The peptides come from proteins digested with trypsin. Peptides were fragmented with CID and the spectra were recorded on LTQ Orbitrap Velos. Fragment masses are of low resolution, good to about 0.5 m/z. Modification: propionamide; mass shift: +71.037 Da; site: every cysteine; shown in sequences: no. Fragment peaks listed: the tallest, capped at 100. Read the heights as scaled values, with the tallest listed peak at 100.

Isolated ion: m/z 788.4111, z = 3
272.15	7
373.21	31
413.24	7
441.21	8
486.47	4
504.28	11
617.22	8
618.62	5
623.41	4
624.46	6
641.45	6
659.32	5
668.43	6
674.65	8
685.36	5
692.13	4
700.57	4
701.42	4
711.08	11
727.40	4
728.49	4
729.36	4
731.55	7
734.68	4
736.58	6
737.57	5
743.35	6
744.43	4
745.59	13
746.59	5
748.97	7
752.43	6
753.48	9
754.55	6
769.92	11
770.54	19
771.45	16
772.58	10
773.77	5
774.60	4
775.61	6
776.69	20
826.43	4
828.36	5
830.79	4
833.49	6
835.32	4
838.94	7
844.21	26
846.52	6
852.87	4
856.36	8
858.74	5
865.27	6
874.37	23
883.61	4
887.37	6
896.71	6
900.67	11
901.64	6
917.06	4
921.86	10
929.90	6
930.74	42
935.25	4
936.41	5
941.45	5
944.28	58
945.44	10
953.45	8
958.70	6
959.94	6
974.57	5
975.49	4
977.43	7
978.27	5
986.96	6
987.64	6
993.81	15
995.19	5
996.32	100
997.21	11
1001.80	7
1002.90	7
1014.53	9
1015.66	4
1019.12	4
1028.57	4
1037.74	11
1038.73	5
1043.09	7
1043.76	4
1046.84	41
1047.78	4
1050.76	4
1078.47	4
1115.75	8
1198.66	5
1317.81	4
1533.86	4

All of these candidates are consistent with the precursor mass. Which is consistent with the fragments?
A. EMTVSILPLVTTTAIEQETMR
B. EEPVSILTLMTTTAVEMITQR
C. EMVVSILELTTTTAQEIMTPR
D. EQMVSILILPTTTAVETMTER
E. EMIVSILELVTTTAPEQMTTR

EMVVSILELTTTTAQEIMTPR, option C.

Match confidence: 99%
Ions assigned: 272.15 = y2; 373.21 = y3; 441.21 = b4-H2O; 504.28 = y4; 617.22 = y5; 745.59 = b14++; 844.21 = y15-H2O++; 874.37 = y7; 900.67 = y16-H2O++; 930.74 = b17++; 944.28 = y17-H2O++; 993.81 = y18-H2O++; 996.32 = b18++; 1014.53 = b9; 1015.66 = b9 isotope; 1028.57 = y9-H2O; 1037.74 = b19-H2O++; 1046.84 = b19++; 1115.75 = b10; 1317.81 = b12